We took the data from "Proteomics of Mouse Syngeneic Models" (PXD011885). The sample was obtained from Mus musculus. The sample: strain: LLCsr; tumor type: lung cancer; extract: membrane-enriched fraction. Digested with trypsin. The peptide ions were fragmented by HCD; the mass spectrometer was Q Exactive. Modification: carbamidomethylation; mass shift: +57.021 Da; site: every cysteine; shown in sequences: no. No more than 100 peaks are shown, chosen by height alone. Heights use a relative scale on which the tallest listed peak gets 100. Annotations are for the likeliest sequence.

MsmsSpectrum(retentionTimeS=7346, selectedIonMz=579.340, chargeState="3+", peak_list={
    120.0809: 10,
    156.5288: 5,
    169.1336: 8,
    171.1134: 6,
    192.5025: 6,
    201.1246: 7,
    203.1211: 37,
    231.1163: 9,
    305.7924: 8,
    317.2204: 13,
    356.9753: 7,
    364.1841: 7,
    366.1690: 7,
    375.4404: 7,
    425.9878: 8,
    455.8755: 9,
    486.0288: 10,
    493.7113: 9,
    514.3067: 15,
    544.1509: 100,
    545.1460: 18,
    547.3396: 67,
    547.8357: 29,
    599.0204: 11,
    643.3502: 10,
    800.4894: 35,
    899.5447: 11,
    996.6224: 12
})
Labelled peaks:
* 317.2204 = y3 +GLK
* 800.4894 = y7
* 899.5447 = y8 +V
* 996.6224 = y9 +P
* 547.3396 = y10++ +P
* 231.1163 = b2 +MV
* 514.3067 = b5 +VAL
* 643.3502 = b6 +E
* 203.1211 = a2
* 171.1134 = int(VA)
Putative peptide: MVVALEPPVELQLGLK
Estimated confidence: highly likely, 90%
Alternative assignments: -
Molecular formula: C80H138N18O22S
Theoretical neutral mass: 1734.9954 Da
Cleavages seen: 7 of 15
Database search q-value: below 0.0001
Protein match: Nesprin-3 (Syne3, Q4FZC9)
Protein positions: 132-147
Protein's organism: Mus musculus
Residues whose order the peaks leave open: M1-V2, V3-L5, E10-L13, G14-K16